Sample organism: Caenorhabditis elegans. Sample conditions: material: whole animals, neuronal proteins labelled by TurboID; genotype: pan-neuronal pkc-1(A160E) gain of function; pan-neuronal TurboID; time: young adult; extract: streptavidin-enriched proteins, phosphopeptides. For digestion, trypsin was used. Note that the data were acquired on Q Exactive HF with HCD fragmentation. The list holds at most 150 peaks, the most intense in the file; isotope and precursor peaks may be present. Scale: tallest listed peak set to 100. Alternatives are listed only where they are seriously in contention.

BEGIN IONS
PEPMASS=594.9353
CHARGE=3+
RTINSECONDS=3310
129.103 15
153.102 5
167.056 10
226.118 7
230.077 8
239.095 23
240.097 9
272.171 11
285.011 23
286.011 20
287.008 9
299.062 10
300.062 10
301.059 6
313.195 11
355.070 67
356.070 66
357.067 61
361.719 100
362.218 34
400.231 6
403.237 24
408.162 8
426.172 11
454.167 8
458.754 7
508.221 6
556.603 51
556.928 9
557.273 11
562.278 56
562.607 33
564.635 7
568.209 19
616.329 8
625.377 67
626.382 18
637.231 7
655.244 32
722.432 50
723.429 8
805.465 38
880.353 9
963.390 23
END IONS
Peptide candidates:
#1 DNSHNSPQT[+79.9663]PPKQPR (99%)
Modified residues: phosphorylation on T9 | Formula: C70H112N25O28P | Calculated monoisotopic mass: 1781.7846 Da | Mass error: -0.3 ppm | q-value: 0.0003 | Organism: Caenorhabditis elegans | Measured neutral mass: 1781.784 Da | Order not fixed by the main ion series: D1-N2, S3-H4, P7-Q8, P11-K12, P14-R15
Peak identities:
226.118 internal PQ
230.077 b2
272.171 y2
313.195 y5 2+
361.719 y6 2+
362.218 y6 2+ isotope
400.231 y3
403.237 y7-H3PO4 2+
426.172 a4
454.167 b4
562.278 precursor-H3PO4 3+
562.607 precursor-H3PO4 3+ isotope
568.209 b5
616.329 y11-H3PO4 2+
625.377 y5
626.382 y5 isotope
637.231 b6-H2O
655.244 b6
722.432 y6
805.465 y7-H3PO4
880.353 b8
963.390 b9-H3PO4